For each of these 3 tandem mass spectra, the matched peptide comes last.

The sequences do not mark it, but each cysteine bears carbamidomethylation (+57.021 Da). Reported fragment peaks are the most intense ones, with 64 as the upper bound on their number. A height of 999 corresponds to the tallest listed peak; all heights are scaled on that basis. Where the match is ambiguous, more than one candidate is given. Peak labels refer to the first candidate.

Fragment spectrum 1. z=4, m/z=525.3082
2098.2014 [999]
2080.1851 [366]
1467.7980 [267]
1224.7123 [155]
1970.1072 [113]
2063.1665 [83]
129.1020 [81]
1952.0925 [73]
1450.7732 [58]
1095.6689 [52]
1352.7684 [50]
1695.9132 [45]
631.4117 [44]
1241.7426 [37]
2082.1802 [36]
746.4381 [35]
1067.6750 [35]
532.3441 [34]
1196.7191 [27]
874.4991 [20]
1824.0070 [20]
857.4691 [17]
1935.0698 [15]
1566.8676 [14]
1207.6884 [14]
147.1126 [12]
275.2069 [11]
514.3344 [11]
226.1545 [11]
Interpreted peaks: 147.1126 [y1 +K], 275.2069 [y2 +K], 532.3441 [y4 +EK], 631.4117 [y5 +V], 746.4381 [y6 +D], 874.4991 [y7 +Q], 1095.6689 [b10], 1224.7123 [b11 +E], 1352.7684 [b12 +Q], 1467.7980 [b13 +D], 1566.8676 [b14 +V], 1695.9132 [b15 +E], 1824.0070 [b16 +K], 1952.0925 [b17 +K], 129.1020 [y1-H2O], 514.3344 [y4-H2O], 857.4691 [y7-NH3], 1207.6884 [b11-NH3], 1450.7732 [b13-NH3], 1935.0698 [b17-NH3], 1067.6750 [a10], 1196.7191 [a11], 2098.2014 [precursor]
Match: IRAKRAKEAAEQDVEKKK
Probability correct: 90%
Not ruled out: none found

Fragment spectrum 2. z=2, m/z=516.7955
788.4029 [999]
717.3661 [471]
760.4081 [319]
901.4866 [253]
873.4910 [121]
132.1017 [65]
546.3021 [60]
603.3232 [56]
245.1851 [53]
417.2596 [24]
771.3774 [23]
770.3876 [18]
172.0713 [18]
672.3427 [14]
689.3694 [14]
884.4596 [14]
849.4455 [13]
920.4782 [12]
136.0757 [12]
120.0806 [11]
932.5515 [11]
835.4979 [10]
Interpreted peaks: 132.1017 [y1 +L], 245.1851 [y2 +L], 417.2596 [b3 +RLF], 546.3021 [b4 +E], 603.3232 [b5 +G], 717.3661 [b6 +N], 788.4029 [b7 +A], 901.4866 [b8 +L], 770.3876 [b7-H2O], 771.3774 [b7-NH3], 884.4596 [b8-NH3], 689.3694 [a6], 760.4081 [a7], 873.4910 [a8], 172.0713 [internal GN], 120.0806 [imm(F)]
Match: RLFEGNALL
Probability correct: 99%
Not ruled out: none found

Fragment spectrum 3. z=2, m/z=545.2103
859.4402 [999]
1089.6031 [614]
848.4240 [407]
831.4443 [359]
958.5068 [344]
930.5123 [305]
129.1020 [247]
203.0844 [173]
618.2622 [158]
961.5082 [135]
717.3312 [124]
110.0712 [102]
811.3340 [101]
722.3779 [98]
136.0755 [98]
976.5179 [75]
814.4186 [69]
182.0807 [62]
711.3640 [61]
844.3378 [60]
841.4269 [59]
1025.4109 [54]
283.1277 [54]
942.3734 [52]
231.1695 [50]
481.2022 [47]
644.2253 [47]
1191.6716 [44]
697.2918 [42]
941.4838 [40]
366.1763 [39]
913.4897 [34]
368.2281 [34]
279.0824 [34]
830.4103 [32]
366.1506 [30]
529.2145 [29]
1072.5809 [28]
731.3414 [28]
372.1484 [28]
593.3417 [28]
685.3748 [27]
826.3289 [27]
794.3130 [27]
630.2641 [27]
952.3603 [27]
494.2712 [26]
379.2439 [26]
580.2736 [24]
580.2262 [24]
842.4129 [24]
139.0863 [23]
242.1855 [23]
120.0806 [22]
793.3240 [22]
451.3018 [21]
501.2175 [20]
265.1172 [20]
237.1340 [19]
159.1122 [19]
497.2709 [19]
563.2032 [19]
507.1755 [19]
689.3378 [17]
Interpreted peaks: 182.0807 [y1 +Y], 283.1277 [y2 +T], 697.2918 [y6], 811.3340 [y7 +N], 942.3734 [y8 +M], 279.0824 [b2 +M[+15.9949]M], 644.2253 [b6], 265.1172 [y2-H2O], 793.3240 [y7-H2O], 794.3130 [y7-NH3], 580.2262 [b6-CH4SO], 844.3378 [b8-CH4SO], 110.0712 [imm(H)], 136.0755 [imm(Y)]
Match: M[+15.9949]MNGGHYTY
Probability correct: 90%
Not ruled out: none found
Probably mixed in: KLHDVEHVL (2+, m/z 545.31): 231.1695 [y2], 242.1855 [b2], 368.2281 [y3], 379.2439 [b3], 494.2712 [b4], 497.2709 [y4], 593.3417 [b5], 711.3640 [y6], 722.3779 [b6], 848.4240 [y7], 859.4402 [b7], 958.5068 [b8], 961.5082 [y8]

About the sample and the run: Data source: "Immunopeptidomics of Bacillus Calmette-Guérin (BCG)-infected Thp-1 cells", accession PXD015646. PMA-differentiated THP-1 cells infected with BCG-GFP; lysis, immunoprecipitation with W6/32 (HLA class I), acid elution, RP-HPLC cleanup into two pooled fractions (odd/even); nanoLC-MS/MS on Orbitrap Fusion Lumos, HCD, searched with no enzyme specificity. Keep in mind that nobody digested this sample with a protease before measuring it. The data come from Orbitrap Fusion Lumos.